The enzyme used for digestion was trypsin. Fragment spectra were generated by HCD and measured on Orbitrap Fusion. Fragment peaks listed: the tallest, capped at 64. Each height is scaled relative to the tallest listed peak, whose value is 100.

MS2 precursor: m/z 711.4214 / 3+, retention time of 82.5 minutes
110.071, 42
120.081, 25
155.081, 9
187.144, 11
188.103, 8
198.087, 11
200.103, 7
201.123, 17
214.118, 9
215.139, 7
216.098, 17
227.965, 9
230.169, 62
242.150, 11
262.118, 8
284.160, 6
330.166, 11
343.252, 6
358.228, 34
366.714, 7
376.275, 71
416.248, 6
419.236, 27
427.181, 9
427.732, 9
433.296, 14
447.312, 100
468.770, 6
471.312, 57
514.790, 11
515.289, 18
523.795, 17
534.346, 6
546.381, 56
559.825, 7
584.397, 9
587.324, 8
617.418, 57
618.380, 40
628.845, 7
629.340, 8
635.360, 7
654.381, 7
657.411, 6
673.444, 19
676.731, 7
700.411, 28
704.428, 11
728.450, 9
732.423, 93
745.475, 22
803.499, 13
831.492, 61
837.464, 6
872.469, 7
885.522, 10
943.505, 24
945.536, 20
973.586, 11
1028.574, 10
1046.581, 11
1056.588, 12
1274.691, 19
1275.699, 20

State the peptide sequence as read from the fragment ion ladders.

The 3+ precursor at m/z 711.4214 corresponds to a neutral mass of 2131.242 Da.

y ions in order from the C-terminus, measured from water plus a proton (19.018):
y1 376.275: +357.257 = K(+229.16)
y2 447.312: +71.037 = A
y3 546.381: +99.069 = V
y4 617.418: +71.037 = A
y5 745.475: +128.057 = Q
y7 973.586: +228.111 = perhaps D + L/I, or E + V, or M + P (order unknown)
Final y -> MH+: 1158.66 = unidentified residues

b ladder (N-terminus first), start = proton (1.007):
b1 358.228: +357.221 = Q with the terminal +229.16
b2 471.312: +113.084 = L/I
b3 618.380: +147.068 = F
b4 732.423: +114.043 = N
b5 831.492: +99.069 = V
b6 945.536: +114.044 = N
b7 1046.581: +101.045 = T
b9 1274.691: +228.110 = perhaps D + L/I, or E + V, or M + P (order unknown)

Joining the ladders at b 1046.581 and y 973.586: 113.09 = L/I
Joining the ladders at b 1274.691 and y 973.586: 115.02 = D
Joining the ladders at b 1274.691 and y 745.475: 113.09 = L/I

Sequence matched: [TMT6plex]-QIFNVNTLDLQAVAK[TMT6plex] (theoretical mass 2131.241 Da). The mass differences alone cannot distinguish L from I.

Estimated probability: 99%
Interpreted peaks: 120.081 imm(F) | 187.144 internal TL-28 | 188.103 internal NT-28 | 198.087 internal NT-18 | 200.103 internal QA | 214.118 internal NV | 215.139 internal TL | 216.098 internal NT | 230.169 cleaved tag | 242.150 internal LQ | 262.118 internal FN | 330.166 internal TLD | 358.228 b1 | 376.275 y1 | 447.312 y2 | 471.312 b2 | 546.381 y3 | 617.418 y4 | 618.380 b3 | 704.428 a4 | 728.450 y5-17 | 732.423 b4 | 745.475 y5 | 803.499 a5 | 831.492 b5 | 945.536 b6 | 973.586 y7 | 1028.574 b7-18 | 1046.581 b7 | 1274.691 b9 | 1275.699 b9 13C